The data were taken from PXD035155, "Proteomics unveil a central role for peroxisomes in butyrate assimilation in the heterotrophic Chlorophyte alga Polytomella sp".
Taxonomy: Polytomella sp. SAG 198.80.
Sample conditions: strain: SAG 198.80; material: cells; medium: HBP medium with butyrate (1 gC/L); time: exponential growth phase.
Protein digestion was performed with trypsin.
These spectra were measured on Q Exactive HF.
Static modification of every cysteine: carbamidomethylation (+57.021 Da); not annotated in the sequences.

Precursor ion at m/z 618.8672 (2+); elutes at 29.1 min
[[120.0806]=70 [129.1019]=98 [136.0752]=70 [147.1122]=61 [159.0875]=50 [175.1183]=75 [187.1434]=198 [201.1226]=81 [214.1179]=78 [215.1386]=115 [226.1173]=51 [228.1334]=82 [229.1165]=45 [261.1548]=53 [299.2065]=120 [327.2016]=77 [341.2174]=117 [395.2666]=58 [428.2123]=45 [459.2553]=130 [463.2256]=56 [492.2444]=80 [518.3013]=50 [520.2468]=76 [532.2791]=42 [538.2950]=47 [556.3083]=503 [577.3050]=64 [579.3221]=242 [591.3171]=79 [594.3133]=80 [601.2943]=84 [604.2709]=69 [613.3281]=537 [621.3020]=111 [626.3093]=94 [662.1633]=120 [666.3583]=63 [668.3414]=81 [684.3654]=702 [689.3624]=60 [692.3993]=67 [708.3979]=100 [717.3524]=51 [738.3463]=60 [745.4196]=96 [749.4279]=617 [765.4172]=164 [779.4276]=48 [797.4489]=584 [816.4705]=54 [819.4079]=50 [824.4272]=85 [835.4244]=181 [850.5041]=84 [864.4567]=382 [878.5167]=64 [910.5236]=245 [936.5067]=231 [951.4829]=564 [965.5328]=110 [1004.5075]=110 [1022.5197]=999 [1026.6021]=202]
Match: VGGLLLAGPPGTGK
Reliability: secure, 99%
Calculated monoisotopic mass: 1235.7238 Da
Share of listed intensity explained: 32%
Backbone bonds with an ion: 8 of 13
Assigned peaks:
- 129.1019: a2
- 147.1122: y1
- 214.1179: b3
- 226.1173: int AGP
- 228.1334: int GGL
- 299.2065: a4
- 327.2016: b4
- 341.2174: int GGLL
- 459.2553: y5
- 538.2950: y6-H2O
- 556.3083: y6
- 613.3281: y7
- 666.3583: y8-H2O
- 684.3654: y8
- 797.4489: y9